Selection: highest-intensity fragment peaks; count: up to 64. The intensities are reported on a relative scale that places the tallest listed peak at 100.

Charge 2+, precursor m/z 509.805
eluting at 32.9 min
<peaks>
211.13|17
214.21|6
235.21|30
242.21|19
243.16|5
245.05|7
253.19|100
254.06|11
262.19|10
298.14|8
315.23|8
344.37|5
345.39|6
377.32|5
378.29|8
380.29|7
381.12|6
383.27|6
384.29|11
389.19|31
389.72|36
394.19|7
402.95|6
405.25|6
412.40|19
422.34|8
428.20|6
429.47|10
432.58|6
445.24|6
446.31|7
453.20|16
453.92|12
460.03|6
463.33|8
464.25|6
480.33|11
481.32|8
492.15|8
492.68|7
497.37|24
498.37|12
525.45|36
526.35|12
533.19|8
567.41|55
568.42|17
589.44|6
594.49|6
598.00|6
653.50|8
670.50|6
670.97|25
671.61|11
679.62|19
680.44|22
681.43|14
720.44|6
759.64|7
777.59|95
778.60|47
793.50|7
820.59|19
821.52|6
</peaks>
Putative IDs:
1. IKPISGGIPH	very high
Calculated mass: 1017.5971 Da | Bonds covered: 6 of 9 | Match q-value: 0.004 | Measured neutral mass: 1017.595 Da | Termini: one end was not made by the enzyme | Residues whose order the peaks leave open: I1-K2, P9-H10
Fragment matches:
a2	214.21
y2-H2O	235.21
b2	242.21
y2	253.19
y8++	389.19
y4-H2O	405.25
y5	480.33
y6	567.41
y6 iso1	568.42
b7	653.50
y7	680.44
y8	777.59
y8 iso1	778.60

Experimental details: Taxonomy: Arabidopsis thaliana. Sample details: genotype: DCS4 overexpression (Flag tag); treatment: immunoprecipitation bait DCS4 (Flag tag). Peptides were produced with trypsin as the protease. For these measurements the instrument was Orbitrap Fusion and fragmentation was done by HCD. Expect fragment mass errors of up to 0.5 m/z.